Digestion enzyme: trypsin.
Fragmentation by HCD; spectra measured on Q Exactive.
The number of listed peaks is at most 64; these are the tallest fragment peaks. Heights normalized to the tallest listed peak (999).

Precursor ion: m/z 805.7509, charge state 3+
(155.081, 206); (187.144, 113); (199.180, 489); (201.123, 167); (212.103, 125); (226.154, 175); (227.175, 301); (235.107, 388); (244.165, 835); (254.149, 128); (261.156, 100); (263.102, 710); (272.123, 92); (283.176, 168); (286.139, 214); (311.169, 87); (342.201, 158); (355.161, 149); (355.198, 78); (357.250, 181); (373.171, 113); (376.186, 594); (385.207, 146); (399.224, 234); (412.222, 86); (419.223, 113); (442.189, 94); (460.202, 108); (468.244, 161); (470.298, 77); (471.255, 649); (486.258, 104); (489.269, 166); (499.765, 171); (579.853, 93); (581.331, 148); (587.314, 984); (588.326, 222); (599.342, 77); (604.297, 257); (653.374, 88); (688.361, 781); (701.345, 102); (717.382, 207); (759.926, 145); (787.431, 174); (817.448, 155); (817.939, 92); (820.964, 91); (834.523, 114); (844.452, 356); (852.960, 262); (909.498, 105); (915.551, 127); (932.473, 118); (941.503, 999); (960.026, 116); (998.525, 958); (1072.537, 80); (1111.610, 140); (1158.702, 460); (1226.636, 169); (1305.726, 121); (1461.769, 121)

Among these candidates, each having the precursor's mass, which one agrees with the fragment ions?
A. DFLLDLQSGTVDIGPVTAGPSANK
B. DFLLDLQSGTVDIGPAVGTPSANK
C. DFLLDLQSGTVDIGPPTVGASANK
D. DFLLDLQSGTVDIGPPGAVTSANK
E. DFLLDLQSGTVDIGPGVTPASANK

E

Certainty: 99%
Ion assignments: 261.16 (y2), 419.22 (y4), 587.31 (y6), 688.36 (y7), 787.43 (y8), 844.45 (y9), 941.50 (y10), 471.26 (y10++), 998.53 (y11), 499.77 (y11++), 1111.61 (y12), 1226.64 (y13), 263.10 (b2), 376.19 (b3), 489.27 (b4), 604.30 (b5), 717.38 (b6), 932.47 (b8), 1072.54 (b10-H2O), 235.11 (a2), 155.08 (internal GP), 201.12 (internal TV), 212.10 (internal GPG), 254.15 (internal PGV), 286.14 (internal DIG), 311.17 (internal GPGV), 342.20 (internal LLD), 355.20 (internal PGVT), 373.17 (internal GTVD), 385.21 (internal VDIG)
Probable second peptide in the scan: LLGDVTIANGGVM(ox)PNIHNLLLPK/3 at m/z 805.79, with 227.18 (b2), 244.17 (y2), 357.25 (y3), 399.22 (b4), 599.34 (b6), 834.52 (y7), 1158.70 (y10), 1305.73 (y11)